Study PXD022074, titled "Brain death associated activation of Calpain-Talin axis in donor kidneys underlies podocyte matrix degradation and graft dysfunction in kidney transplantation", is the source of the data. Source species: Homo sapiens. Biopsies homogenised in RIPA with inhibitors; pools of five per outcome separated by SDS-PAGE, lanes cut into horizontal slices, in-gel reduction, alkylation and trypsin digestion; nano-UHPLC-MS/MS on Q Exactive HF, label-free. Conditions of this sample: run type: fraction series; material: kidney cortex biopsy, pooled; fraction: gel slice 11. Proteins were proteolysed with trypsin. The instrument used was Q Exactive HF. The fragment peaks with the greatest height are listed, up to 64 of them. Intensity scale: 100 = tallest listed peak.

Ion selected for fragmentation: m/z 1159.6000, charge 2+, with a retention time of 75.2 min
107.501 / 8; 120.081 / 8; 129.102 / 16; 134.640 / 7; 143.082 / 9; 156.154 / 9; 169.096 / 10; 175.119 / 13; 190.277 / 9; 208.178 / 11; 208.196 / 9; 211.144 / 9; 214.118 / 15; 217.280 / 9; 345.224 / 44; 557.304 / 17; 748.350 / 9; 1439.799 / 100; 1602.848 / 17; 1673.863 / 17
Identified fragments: y1 +R (175.119), y3 +GL (345.224), y5 +PN(+0.98) (557.304), y13 (1439.799), y14 +Y (1602.848), a2 (129.102)
Rank 1: VGC(+57.02)TNIAYPTLVVELMPN(+0.98)GLR (0.90)
PTMs: carbamidomethylation on C3 and deamidation on N18 | Elemental formula: C102H168N26O31S2 | Error: +1.9 ppm | Species: Homo sapiens | Measured neutral mass: 2317.185 Da | Residues whose order the peaks leave open: V1-A7, P9-M16, P17-N18, G19-L20